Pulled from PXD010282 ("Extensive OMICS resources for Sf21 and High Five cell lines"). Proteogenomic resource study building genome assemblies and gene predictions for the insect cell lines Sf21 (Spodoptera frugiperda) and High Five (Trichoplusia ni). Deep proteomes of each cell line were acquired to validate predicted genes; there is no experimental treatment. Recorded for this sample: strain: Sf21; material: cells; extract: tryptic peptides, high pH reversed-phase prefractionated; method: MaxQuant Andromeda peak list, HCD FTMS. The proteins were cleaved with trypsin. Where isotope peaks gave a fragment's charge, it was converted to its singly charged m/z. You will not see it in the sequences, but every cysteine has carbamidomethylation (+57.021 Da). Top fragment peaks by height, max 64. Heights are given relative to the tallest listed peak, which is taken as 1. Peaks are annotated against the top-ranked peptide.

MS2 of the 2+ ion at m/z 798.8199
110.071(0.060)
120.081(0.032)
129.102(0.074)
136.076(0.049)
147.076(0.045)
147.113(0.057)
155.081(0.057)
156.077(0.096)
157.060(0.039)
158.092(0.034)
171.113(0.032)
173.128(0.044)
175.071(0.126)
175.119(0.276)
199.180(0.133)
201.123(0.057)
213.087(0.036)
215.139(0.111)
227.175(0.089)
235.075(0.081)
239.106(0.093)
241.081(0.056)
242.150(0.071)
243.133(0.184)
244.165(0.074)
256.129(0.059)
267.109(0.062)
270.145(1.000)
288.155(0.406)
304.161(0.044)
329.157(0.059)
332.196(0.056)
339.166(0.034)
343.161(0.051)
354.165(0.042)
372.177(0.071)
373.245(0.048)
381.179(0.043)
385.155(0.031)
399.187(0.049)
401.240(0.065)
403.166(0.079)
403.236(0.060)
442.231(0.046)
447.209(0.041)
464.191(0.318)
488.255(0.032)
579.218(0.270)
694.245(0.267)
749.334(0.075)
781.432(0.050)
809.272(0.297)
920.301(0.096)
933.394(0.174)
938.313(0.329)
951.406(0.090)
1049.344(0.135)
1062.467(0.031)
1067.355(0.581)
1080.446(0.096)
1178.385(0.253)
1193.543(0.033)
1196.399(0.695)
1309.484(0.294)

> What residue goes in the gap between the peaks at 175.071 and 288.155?
A residue mass of 113.084, that of leucine or isoleucine (L/I), matches the observed gap of 113.084.

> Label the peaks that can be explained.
[(175.119, "y1 +R"), (304.161, "y2 +E"), (464.191, "y3 +C"), (579.218, "y4 +D"), (694.245, "y5 +D"), (809.272, "y6 +D"), (938.313, "y7 +E"), (1067.355, "y8 +E"), (1196.399, "y9 +E"), (1309.484, "y10 +L"), (175.071, "b2 +SS"), (288.155, "b3 +L"), (401.240, "b4 +L"), (158.092, "y1-NH3"), (920.301, "y7-H2O"), (1049.344, "y8-H2O"), (1178.385, "y9-H2O"), (157.060, "b2-H2O"), (270.145, "b3-H2O"), (147.076, "a2"), (373.245, "a4"), (173.128, "internal-SL-CO"), (199.180, "internal-LL-CO"), (201.123, "internal-SL"), (215.139, "internal-LE-CO"), (227.175, "internal-LL"), (243.133, "internal-LE"), (354.165, "internal-LEE-H2O"), (372.177, "internal-LEE")]

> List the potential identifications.
SSLLEEEDDDCER
Confidence: 0.99

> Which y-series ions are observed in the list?
y1, y2, y3, y4, y5, y6, y7, y8, y9 and y10.

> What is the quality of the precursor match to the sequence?
Theoretical m/z = 798.8201, thus error = -0.3 ppm.

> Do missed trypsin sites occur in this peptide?
There are none.

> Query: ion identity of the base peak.
The annotation at m/z 270.145 is b3-H2O, which stands for the first 3 residues (SSL), charge 1+ after loss of water.